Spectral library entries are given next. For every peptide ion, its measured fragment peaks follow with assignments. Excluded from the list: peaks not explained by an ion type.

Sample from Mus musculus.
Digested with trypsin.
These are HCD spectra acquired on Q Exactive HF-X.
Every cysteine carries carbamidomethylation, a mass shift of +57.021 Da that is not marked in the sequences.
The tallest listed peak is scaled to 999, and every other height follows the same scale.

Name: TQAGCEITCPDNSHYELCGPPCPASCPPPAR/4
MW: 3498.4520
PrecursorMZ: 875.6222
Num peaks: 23
133.044 93 Imm-C(cam)
169.097 103 internal PA
175.119 107 y1
230.116 173 b2
269.162 294 y5^2
301.152 84 b3
355.146 108 internal PPC
440.264 118 y4
476.738 412 y9^2
537.315 806 y5
653.808 229 y12^2
697.342 159 y6
760.334 89 b7
784.378 336 y7
855.412 84 y8
932.372 82 b16^2
952.470 999 y9
1021.414 78 b9
1088.431 102 b19-H2O^2
1088.920 107 b19-NH3^2
1097.440 304 b19^2
1209.553 164 y11
1274.510 77 b22^2
Match confidence: 0.99